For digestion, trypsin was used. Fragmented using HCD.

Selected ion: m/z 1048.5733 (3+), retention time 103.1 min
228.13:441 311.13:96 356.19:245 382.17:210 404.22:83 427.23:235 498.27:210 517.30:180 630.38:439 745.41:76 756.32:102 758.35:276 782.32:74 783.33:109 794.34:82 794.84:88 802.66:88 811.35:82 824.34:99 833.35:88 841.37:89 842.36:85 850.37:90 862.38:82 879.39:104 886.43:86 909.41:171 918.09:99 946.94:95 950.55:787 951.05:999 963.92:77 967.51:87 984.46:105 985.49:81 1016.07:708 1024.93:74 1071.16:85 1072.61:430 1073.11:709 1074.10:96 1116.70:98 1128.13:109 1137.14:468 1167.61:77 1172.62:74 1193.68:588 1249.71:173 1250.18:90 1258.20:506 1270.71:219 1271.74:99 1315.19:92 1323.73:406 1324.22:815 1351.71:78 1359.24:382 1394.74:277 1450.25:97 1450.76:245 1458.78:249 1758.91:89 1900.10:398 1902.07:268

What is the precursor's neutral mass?
3142.698 Da [(m/z − 1.00728) × 3].

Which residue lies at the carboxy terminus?
Lysine (K)

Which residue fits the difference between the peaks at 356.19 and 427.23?
The interval measures 71.04 and matches alanine (A), residue mass 71.04.

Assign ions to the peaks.
228.13 -> b2, 356.19 -> b3, 404.22 -> y3, 427.23 -> b4, 498.27 -> b5, 517.30 -> y4, 630.38 -> y5, 745.41 -> y6, 758.35 -> b7, 950.55 -> y16^2, 951.05 -> y16^2 13C, 1016.07 -> y17^2, 1072.61 -> y18^2, 1073.11 -> y18^2 13C, 1128.13 -> y19-H2O^2, 1137.14 -> y19^2, 1193.68 -> y20^2, 1258.20 -> y21^2, 1323.73 -> y22^2, 1324.22 -> y22^2 13C, 1359.24 -> y23^2, 1394.74 -> y24^2, 1450.25 -> y25-NH3^2, 1450.76 -> y25-NH3^2 13C, 1458.78 -> y25^2, 1900.10 -> y16

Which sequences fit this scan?
- VQQAAMELELMPFNVLLRTTLDLLQEK - 90%

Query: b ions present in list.
b2, b3, b4, b5 and b7.

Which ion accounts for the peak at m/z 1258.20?
m/z 1258.20 is assigned as y21^2, that is, the last 21 residues (ELELMPFNVLLRTTLDLLQEK), charge 2+.

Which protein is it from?
Bromodomain and PHD finger-containing protein 3 (BRPF3, Q9ULD4), residues 582 to 608.